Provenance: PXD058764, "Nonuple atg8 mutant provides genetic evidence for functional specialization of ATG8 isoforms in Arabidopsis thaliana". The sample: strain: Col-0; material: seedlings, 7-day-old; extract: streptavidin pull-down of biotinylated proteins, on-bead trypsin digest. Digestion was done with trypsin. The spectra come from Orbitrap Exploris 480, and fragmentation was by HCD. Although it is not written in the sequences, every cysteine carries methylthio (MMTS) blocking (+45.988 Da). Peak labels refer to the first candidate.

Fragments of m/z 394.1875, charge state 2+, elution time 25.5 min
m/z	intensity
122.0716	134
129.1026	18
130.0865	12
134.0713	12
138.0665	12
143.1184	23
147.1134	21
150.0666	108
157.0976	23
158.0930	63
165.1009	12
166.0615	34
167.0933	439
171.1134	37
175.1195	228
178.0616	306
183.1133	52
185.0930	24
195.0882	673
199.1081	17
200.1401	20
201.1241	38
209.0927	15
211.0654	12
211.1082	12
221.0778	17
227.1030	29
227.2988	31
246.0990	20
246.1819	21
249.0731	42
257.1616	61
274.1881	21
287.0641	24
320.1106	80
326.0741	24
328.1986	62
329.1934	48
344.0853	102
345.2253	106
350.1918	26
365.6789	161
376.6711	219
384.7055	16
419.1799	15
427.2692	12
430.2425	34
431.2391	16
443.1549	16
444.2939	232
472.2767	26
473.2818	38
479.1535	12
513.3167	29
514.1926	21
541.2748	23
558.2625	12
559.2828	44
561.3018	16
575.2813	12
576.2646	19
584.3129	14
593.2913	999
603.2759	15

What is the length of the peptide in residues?
The peptide has 7 residues.

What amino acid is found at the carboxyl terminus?
Arginine, i.e. R.

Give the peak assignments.
y1 +R (175.1195), y2 +V (274.1881), y3 +A (345.2253), y4 +V (444.2939), y5 +C (593.2913), y6++ +H (365.6789), b2 +GH (195.0882), b3 +C (344.0853), b4 +V (443.1549), b5 +A (514.1926), y1-NH3 (158.0930), y2-NH3 (257.1616), y3-NH3 (328.1986), y4-NH3 (427.2692), y5-NH3 (576.2646), b3-H2O (326.0741), a2 (167.0933), internal-VA-CO (143.1184), internal-VA (171.1134), internal-CV-CO (221.0778), internal-CV (249.0731), internal-HC (287.0641), internal-CVA (320.1106), internal-CVAV (419.1799)

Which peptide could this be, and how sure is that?
GHCVAVR
Probability: 0.99